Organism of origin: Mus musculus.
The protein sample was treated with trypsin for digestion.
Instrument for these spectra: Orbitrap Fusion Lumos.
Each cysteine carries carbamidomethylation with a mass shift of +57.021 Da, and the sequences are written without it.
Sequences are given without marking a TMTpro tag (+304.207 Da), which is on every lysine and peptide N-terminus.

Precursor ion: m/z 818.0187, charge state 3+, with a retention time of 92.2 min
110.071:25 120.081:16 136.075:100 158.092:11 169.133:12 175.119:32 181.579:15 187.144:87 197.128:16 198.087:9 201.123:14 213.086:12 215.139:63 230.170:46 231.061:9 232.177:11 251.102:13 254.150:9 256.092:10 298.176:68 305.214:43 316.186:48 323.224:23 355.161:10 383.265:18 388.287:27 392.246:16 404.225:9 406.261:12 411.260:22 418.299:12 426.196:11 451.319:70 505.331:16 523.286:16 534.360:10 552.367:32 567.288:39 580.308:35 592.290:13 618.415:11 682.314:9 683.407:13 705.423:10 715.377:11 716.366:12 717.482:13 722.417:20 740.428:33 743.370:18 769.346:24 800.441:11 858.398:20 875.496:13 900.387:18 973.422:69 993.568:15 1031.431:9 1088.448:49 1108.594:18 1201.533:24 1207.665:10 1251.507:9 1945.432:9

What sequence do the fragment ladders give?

From precursor m/z 818.0187 and charge 3+, the neutral mass comes to 2451.034 Da.

Here is the y series, read from the C-terminus and starting from water plus a proton (19.018):
y1 175.119: +156.101 = R
y? 404.225: +229.106 = a gap, perhaps Q + T
y? 567.288: +163.063 = Y
y? 682.314: +115.026 = D
y? 769.346: +87.032 = S
y? 900.387: +131.041 = M
y? 1031.431: +131.044 = M
y? 1088.448: +57.017 = G
y? 1251.507: +163.059 = Y
Gap between the last y ion and the whole peptide (MH+): 1200.53 = residues not identified by this step

b series | from N-terminus | start H+ (1.007):
b1 392.246: +391.239 = S with the terminal +304.21
b2 523.286: +131.040 = M
b3 580.308: +57.022 = G
b4 743.370: +163.062 = Y
b5 858.398: +115.028 = D
b6 973.422: +115.024 = D
b8 1201.533: +228.111 = a gap, perhaps D + L/I, or E + V, or M + P

Reading, N- to C-terminus: SMGYDD<228.111>YGMMSDY<229.106>R (unresolved stretches are given as masses).

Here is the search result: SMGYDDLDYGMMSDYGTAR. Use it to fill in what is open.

- LD: calculated 228.111, observed 228.111
- GTA: calculated 229.106, observed 229.106
Its calculated mass is 2451.035 Da, and the precursor gives 2451.034.

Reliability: 0.99
Annotated peaks: imm(Y) = 136.075, y1-NH3+ = 158.092, y1+ = 175.119, whole tag = 305.214, b1+ = 392.246, y4+ = 404.225, b2+ = 523.286, y5+ = 567.288, b3+ = 580.308, y6+ = 682.314, a4+ = 715.377, b4+ = 743.370, y7+ = 769.346, b5+ = 858.398, y8+ = 900.387, b6+ = 973.422, y9+ = 1031.431, y10+ = 1088.448, b8+ = 1201.533, y11+ = 1251.507